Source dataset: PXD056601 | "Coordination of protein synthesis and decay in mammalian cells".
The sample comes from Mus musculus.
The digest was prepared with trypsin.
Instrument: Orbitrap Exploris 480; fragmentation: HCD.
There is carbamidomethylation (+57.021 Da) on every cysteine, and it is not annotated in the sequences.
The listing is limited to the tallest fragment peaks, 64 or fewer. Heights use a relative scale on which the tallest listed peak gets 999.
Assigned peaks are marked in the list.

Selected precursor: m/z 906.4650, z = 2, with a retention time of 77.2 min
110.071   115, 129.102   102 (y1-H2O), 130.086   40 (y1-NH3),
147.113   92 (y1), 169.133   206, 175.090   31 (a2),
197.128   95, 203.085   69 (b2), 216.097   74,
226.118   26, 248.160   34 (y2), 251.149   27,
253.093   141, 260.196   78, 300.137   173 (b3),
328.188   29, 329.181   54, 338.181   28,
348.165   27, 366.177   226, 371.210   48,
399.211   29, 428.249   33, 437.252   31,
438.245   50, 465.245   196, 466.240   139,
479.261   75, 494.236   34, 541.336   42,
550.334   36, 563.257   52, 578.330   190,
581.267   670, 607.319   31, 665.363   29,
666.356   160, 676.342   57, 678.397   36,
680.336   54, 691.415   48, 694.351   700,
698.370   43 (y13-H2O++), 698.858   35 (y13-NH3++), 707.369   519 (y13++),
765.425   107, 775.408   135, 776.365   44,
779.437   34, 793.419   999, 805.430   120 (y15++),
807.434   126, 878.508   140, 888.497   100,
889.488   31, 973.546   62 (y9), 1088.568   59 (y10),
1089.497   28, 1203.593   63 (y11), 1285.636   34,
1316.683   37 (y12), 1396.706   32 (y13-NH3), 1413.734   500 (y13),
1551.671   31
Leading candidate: MAPVPLDDSNRPASLTK
Match confidence: 99%
Theoretical neutral mass: 1810.9247 Da; Precursor error: -5.1 ppm; Intensity explained: 26%; Bond coverage: 9 of 16; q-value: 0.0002; Protein: Bcl-2-associated transcription factor 1 (Bclaf1, Q8K019); Residues: 549-565; Observed mass: 1810.915 Da; Order not fixed by the main ion series: M1-A2, S9-L15